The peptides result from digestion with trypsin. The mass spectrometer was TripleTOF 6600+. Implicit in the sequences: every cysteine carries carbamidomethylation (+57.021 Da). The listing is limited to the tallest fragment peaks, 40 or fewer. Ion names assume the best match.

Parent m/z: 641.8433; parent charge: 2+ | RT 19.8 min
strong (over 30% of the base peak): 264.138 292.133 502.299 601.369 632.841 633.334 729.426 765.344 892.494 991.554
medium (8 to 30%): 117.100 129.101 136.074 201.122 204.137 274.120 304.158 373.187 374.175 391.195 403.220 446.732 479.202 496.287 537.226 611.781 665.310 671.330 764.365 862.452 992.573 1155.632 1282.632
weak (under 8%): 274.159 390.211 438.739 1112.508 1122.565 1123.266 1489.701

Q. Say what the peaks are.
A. 304.158 = y2, 502.299 = y4, 601.369 = y5, 729.426 = y6, 892.494 = y7, 991.554 = y8, 496.287 = y8²⁺, 292.133 = b2, 391.195 = b3, 274.120 = b2-H2O, 373.187 = b3-H2O, 374.175 = b3-NH3, 537.226 = b4-NH3, 764.365 = b6-NH3, 862.452 = b7-H2O, 264.138 = a2, 632.841 = precursor-H2O²⁺, 633.334 = precursor-NH3²⁺, 136.074 = immonium Y

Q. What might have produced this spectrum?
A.
  QYVYQVVVER (high)

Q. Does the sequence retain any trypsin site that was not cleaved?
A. Missed sites: 0.